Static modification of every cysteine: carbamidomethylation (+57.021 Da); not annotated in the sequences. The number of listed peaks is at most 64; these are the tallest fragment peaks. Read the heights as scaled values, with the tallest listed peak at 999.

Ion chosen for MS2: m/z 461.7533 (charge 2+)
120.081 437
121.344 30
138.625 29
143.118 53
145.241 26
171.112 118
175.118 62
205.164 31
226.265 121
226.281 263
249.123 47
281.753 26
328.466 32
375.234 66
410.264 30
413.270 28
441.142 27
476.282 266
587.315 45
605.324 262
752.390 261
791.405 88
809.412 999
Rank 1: IGFETSLR (prob. 99%)
Modifications: none
Elemental formula: C41H67N11O13
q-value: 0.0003
Protein: RuvB-like helicase (CHLRE_10g442700v5, A8II71)
Location: 392-399
Residues the ladder does not order: S6-L7
Peak labels: y7 = 809.412, immonium F = 120.081, y4 = 476.282, y5 = 605.324, y6 = 752.390, b2 = 171.112, y7-H2O = 791.405, y3 = 375.234, y1 = 175.118, a2 = 143.118, y5-H2O = 587.315

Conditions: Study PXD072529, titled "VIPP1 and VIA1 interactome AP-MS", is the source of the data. The study covers Synechocystis sp. PCC 6803 and Chlamydomonas reinhardtii. Sample details: extract: co-immunoprecipitation eluate, in-gel trypsin digest. The digest was prepared with trypsin. Fragmentation = HCD.